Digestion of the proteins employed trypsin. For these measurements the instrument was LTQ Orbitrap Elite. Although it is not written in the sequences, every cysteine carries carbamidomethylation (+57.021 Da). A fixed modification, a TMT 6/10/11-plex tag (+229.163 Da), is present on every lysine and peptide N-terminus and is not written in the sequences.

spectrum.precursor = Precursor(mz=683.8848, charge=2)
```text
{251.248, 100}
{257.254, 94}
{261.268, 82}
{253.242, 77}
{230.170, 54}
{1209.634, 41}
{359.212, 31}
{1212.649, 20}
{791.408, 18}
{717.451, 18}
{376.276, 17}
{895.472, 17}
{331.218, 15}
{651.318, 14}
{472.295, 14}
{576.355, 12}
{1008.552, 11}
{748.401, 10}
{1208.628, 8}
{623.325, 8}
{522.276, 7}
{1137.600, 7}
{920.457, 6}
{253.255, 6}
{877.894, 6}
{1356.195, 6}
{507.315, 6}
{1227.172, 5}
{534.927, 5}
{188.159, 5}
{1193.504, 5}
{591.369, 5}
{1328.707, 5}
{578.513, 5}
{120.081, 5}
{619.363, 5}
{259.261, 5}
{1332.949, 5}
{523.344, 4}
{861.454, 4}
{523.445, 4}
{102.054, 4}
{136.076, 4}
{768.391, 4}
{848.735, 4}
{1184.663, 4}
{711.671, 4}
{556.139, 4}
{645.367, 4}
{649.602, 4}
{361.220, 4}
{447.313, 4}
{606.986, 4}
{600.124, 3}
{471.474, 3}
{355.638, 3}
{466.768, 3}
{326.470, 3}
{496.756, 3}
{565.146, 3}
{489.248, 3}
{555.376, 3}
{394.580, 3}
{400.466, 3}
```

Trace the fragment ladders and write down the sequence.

Converting the precursor at m/z 683.8848 (2+) to neutral mass gives 1365.755 Da.

Here is the y series, read from the C-terminus and starting from water plus a proton (19.018):
y1 376.276: +357.258 = K(+229.16)
y2 447.313: +71.037 = A
y3 576.355: +129.042 = E
y5 748.401: +172.046 = a gap, perhaps D + G
y6 895.472: +147.071 = F
y7 1008.552: +113.080 = L/I
The gap from the last y ion to the whole peptide (MH+) is 358.21, which corresponds to E with the terminal +229.16

Series: b; read from: N-terminus; start: a proton (1.007):
b1 359.212: +358.205 = E with the terminal +229.16
b2 472.295: +113.083 = L/I
b3 619.363: +147.068 = F
b5 791.408: +172.045 = a gap, perhaps D + G
b6 920.457: +129.049 = E
From the end of the b ladder to the whole peptide (MH+, less water): 428.29 = a gap, perhaps A + K(+229.16)

From these steps alone: ELF[gap 172.045]EAK. Read L as L or I.

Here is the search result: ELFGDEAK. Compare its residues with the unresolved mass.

The gap of 172.045 is GD, calculated 172.048.
Its calculated mass is 1365.755 Da, and the precursor gives 1365.755.

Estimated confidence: 99%
Matched peaks: tag ion (230.170) | b1 (359.212) | b5 (791.408) | y1 (376.276) | y6 (895.472) | a1 (331.218) | b2 (472.295) | y3 (576.355) | y7 (1008.552) | y5 (748.401) | b6 (920.457) | a3 (591.369) | imm. F (120.081) | b3 (619.363) | imm. E (102.054) | y2 (447.313)